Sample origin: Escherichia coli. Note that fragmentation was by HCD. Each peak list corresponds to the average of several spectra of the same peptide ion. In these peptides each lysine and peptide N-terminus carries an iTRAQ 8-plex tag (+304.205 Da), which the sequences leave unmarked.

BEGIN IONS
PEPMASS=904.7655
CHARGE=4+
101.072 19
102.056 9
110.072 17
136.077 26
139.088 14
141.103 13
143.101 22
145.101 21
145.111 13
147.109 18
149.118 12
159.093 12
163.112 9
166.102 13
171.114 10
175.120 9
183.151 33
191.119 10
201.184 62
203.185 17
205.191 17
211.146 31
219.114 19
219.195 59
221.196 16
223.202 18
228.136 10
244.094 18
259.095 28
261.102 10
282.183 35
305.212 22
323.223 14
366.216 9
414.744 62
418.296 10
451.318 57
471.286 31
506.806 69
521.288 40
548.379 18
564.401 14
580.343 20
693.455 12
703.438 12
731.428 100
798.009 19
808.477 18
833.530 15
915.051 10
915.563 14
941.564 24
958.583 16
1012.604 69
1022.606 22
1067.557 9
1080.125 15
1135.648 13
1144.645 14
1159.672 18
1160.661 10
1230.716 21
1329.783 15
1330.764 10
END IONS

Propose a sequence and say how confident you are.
{"SEPLPLAFAVQDGASYAGAILKDELK": "99%"}

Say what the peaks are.
101.072 Q immonium, 102.056 E immonium, 136.077 Y immonium, 244.094 int DGA, 282.183 int PLA, 305.212 tag ion, 451.318 y1, 521.288 b2, 564.401 y2, 693.455 y3, 703.438 a4, 731.428 b4, 798.009 y9^2+, 808.477 y4, 833.530 y10^2+, 915.051 y11^2+, 915.563 y11^2+ isotope, 941.564 b6, 958.583 y12^2+, 1012.604 b7, 1022.606 y14^2+, 1080.125 y15^2+, 1135.648 y16-NH3^2+, 1159.672 b8, 1160.661 b8 isotope, 1230.716 b9, 1329.783 b10, 1330.764 b10 isotope

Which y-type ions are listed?
y1, y2, y3, y4, y9, y10, y11, y12, y14 and y15.

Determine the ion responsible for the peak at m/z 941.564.
The peak at m/z 941.564 belongs to b6, i.e. the first 6 residues (SEPLPL), charge 1+.

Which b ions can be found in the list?
b2, b4, b6, b7, b8, b9 and b10.